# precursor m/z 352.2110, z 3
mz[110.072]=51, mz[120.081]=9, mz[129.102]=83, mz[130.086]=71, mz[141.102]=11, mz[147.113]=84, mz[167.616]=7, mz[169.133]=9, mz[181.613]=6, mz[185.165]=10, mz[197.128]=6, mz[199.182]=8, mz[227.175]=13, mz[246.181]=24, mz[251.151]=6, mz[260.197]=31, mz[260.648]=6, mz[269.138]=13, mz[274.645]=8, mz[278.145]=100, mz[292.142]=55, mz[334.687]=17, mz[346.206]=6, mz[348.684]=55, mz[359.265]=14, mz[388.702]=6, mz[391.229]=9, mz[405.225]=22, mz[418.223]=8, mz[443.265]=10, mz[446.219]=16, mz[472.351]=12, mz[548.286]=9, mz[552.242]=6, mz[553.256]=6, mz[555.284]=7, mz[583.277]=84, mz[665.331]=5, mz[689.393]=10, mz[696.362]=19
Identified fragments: y1+ +K = 147.113; y2+ +V = 246.181; y3+ +L = 359.265; y4+ +L = 472.351; b4+ = 446.219; b5+ +H = 583.277; b5++ = 292.142; b6+ +L = 696.362; b6++ = 348.684; b7++ +L = 405.225; y1-H2O+ = 129.102; y1-NH3+ = 130.086; b2-NH3++ = 120.081; a4+ = 418.223; a5+ = 555.284; p-H2O+++ = 346.206; int. LL-CO = 199.182; int. LL = 227.175; int. HL = 251.151; immonium H = 110.072
Shortlist:
1. VRCSHLLVK [near certain, 99%]
Monoisotopic mass: 1053.6117 Da; Backbone bonds with an ion: 5 of 8; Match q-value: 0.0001; Precursor neutral mass: 1053.611 Da; Stretches of unproven order: V1-S4

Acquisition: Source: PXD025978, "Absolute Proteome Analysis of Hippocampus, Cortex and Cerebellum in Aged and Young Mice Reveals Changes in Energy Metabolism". Taxonomy: Mus musculus. Experimental condition: strain: C57BL/10J; extract: SDS lysate, MED FASP LysC and trypsin digest. Cleavage enzyme: trypsin. MS/MS on Q Exactive HF, fragmentation by HCD.